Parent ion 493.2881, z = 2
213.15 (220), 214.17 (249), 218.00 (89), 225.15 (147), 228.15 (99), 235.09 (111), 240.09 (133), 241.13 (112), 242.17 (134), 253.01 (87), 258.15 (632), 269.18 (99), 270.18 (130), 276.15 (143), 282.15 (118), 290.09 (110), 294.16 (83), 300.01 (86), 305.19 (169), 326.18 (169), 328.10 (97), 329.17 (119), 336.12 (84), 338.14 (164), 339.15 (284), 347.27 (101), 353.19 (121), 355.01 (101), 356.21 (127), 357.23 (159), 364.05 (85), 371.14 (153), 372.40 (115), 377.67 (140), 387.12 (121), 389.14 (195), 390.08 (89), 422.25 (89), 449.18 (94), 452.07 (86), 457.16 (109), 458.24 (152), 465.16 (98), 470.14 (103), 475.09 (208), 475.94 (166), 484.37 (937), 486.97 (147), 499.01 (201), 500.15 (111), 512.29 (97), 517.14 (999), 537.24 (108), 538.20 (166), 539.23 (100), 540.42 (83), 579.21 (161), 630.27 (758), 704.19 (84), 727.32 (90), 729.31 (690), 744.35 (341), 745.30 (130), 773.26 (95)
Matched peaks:
517.14 → y4
484.37 → prec-H2O^2+
630.27 → y5
744.35 → y6
339.15 → b3-NH3
389.14 → y3
338.14 → b3-H2O
579.21 → b5-H2O
371.14 → y3-H2O
276.15 → y2
242.17 → b2
745.30 → y6 iso1
356.21 → b3
328.10 → a3
727.32 → y6-NH3
ID: QINLQIEK (high)
Molecular formula: C43H76N12O14
Calculated mass: 984.5604 Da
Explained intensity: 40%
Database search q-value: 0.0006
Protein match: Glutamine transport ATP-binding protein GlnQ (glnQ, O34677)
Position in protein: 19-26
Precursor neutral mass: 984.562 Da

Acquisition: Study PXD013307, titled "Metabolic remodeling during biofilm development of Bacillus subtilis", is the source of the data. Organism of origin: Bacillus subtilis subsp. subtilis NCIB 3610 = ATCC 6051 = DSM 10. Experimental condition: strain: NCIB 3610; material: pellicle biofilm cells; time: 32 h. Proteins were digested with trypsin. Fragmentation mode: HCD. Fragment masses are of low resolution, good to about 0.5 m/z.